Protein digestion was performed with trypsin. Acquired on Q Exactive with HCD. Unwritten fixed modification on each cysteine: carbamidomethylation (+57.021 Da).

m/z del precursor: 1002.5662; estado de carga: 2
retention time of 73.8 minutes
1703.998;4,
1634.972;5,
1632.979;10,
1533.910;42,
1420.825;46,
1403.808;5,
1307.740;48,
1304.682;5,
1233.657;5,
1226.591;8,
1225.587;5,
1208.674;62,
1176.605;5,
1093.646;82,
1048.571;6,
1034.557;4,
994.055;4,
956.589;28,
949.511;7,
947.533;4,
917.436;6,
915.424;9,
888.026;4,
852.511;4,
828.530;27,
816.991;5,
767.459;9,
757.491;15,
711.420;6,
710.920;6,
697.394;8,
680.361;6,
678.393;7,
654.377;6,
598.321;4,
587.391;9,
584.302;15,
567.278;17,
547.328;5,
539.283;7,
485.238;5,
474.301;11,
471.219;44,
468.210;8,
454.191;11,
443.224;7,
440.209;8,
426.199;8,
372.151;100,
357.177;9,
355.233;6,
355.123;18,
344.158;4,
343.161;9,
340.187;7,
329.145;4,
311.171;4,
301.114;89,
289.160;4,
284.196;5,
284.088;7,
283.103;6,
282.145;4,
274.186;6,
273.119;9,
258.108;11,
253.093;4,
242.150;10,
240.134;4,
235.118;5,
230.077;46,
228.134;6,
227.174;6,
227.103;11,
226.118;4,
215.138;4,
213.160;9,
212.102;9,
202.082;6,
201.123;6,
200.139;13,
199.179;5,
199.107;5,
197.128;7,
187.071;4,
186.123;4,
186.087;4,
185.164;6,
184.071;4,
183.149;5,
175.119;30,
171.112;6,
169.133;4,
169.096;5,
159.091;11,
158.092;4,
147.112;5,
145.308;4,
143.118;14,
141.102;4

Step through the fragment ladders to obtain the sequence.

The precursor has m/z 1002.5662 and charge 2+, which gives a neutral mass of 2003.118 Da.

y ions in order from the C-terminus, measured from water plus a proton (19.018):
y1 175.119: +156.101 = R
y2 274.186: +99.067 = V
y4 474.301: +200.115 = a mass that would fit L/I + S, or T + V
y5 587.391: +113.090 = L/I
y7 757.491: +170.100 = a mass that would fit A + V, or G + L/I
y8 828.530: +71.039 = A
y9 956.589: +128.059 = Q
y10 1093.646: +137.057 = H
y11 1208.674: +115.028 = D
y12 1307.740: +99.066 = V
y13 1420.825: +113.085 = L/I
y14 1533.910: +113.085 = L/I
y15 1632.979: +99.069 = V
y16 1703.998: +71.019 = A
Step from the final y ion to the whole peptide (MH+): 300.13 = a mass that would fit H + Y, or N + W

In the b series, reading runs from the N-terminus and begins at a proton (1.007):
b2 230.077: +229.070 = a mass that would fit D + N
b3 301.114: +71.037 = A
b4 372.151: +71.037 = A
b5 471.219: +99.068 = V
b6 584.302: +113.083 = L/I
b7 697.394: +113.092 = L/I
b(n) 1176.605: +479.211 = a stretch that the mass alone does not identify

What the steps support is (229.070 Da)AAVLLVDHQA(170.100 Da)L(200.115 Da)VR; they leave the rest open. Leu and Ile weigh the same, so both are written L.

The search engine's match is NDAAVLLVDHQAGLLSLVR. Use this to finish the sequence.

ND accounts for the 229.070 gap (calc. 229.070).
GL accounts for the 170.100 gap (calc. 170.106).
SL accounts for the 200.115 gap (calc. 200.116).
The peptide's calculated mass is 2003.116 Da.

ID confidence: 99%
Peaks accounted for:
mz,ion
143.118,int AV-28
158.092,y1-17
171.112,int AV
175.119,y1
185.164,int VL-28
187.071,int DA
199.179,int LL-28
201.123,int LS
202.082,a2
213.160,int VL
227.174,int LL
230.077,b2
242.150,int AAV
253.093,int DH
258.108,int DAA
273.119,a3
274.186,y2
283.103,b3-18
284.088,b3-17
284.196,int AVL
301.114,b3
344.158,a4
355.123,b4-17
355.233,int AAVL
357.177,int DAAV
372.151,b4
443.224,a5
454.191,b5-17
471.219,b5
474.301,y4
547.328,y10(2+)
567.278,b6-17
584.302,b6
587.391,y5
654.377,y12(2+)
680.361,b7-17
697.394,b7
710.920,y13(2+)
711.420,y13(2+) iso1
757.491,y7
767.459,y14(2+)
816.991,y15(2+)
828.530,y8
852.511,y16(2+)
888.026,y17(2+)
956.589,y9
994.055,precursor-17(2+)
1093.646,y10
1176.605,b11
1208.674,y11
1307.740,y12
1403.808,y13-17
1420.825,y13
1533.910,y14
1632.979,y15
1703.998,y16